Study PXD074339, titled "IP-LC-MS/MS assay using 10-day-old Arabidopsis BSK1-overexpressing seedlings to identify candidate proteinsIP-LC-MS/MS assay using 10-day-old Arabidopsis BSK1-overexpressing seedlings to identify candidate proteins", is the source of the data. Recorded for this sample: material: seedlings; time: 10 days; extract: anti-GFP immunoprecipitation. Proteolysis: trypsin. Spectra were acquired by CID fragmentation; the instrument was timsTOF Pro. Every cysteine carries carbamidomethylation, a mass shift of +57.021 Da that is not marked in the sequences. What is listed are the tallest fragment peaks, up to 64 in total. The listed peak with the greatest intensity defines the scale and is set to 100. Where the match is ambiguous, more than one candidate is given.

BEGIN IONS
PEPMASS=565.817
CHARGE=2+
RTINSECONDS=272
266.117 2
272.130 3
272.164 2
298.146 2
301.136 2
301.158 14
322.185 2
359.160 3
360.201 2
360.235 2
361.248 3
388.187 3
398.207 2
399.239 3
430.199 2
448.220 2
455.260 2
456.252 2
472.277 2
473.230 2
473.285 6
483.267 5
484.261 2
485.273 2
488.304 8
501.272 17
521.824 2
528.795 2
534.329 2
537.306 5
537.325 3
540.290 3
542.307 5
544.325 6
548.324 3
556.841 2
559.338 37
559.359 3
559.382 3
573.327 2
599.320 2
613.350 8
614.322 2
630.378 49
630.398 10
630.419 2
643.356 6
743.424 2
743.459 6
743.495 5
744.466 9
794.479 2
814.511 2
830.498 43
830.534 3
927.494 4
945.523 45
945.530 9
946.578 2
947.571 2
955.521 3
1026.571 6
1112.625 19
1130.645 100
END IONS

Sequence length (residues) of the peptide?
Peptide length = 11 residues.

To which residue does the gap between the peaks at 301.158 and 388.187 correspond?
The difference is 87.029, which corresponds to serine (S), residue mass 87.032.

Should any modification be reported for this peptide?
No modifications to list.

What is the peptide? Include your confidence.
#1 GKDSLAAQGKR, confident

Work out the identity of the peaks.
272.164 internal SLA, 301.158 b3, 360.235 y3, 388.187 b4, 483.267 b5-H2O, 488.304 y4, 501.272 b5, 528.795 y10-NH3²⁺, 537.306 y10²⁺, 542.307 y5-NH3, 559.338 y5, 613.350 y6-NH3, 630.378 y6, 643.356 b7, 743.459 y7, 830.498 y8, 945.523 y9, 1130.645 p

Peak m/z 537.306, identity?
mz=537.306; ion=y10²⁺; description=the last 10 residues (KDSLAAQGKR), charge 2+

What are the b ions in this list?
b3, b4, b5 and b7.

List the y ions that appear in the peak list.
y3, y4, y5, y6, y7, y8, y9 and y10.